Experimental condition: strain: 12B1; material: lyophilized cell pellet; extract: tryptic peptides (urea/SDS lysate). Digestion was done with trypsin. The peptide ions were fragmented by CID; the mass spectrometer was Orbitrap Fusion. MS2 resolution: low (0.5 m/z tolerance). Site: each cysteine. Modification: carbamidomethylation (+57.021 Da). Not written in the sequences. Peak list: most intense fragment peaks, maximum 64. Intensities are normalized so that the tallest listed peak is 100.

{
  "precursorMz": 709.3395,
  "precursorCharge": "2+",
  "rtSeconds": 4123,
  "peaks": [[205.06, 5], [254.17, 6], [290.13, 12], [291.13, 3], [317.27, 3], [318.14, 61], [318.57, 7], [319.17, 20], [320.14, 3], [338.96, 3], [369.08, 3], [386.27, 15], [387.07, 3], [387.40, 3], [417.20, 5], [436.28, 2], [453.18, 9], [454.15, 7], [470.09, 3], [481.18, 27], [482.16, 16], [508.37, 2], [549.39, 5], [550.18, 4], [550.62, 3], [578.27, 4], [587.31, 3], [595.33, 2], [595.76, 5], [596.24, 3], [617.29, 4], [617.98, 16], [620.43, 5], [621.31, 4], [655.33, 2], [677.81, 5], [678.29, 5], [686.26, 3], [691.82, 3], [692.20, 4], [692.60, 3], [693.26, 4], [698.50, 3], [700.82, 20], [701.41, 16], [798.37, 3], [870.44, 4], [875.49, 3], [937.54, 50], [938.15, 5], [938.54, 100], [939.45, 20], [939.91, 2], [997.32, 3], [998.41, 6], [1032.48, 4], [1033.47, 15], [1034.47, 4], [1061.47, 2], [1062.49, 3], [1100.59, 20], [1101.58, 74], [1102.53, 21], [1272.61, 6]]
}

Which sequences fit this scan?
1) M(ox)GIYPGYAYPAAK (99%)

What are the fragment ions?
205.06 b2; 290.13 a3; 318.14 b3; 386.27 y4; 387.07 y4+i; 453.18 a4; 481.18 b4; 549.39 y5; 578.27 b5; 617.29 b6-18; 620.43 y6; 798.37 b7; 937.54 y9; 1032.48 b9; 1100.59 y10; 1101.58 a10

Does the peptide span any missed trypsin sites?
Missed sites: 0.

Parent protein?
Aldehyde-alcohol dehydrogenase (AB1Y20_021658, A0AB34JLU9), residues 762 to 774 (not unique: other genes encoding it, 2).

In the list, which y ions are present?
y4, y5, y6, y9 and y10.

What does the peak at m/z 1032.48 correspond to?
m/z 1032.48 represents b9, namely the first 9 residues (MGIYPGYAY), charge 1+.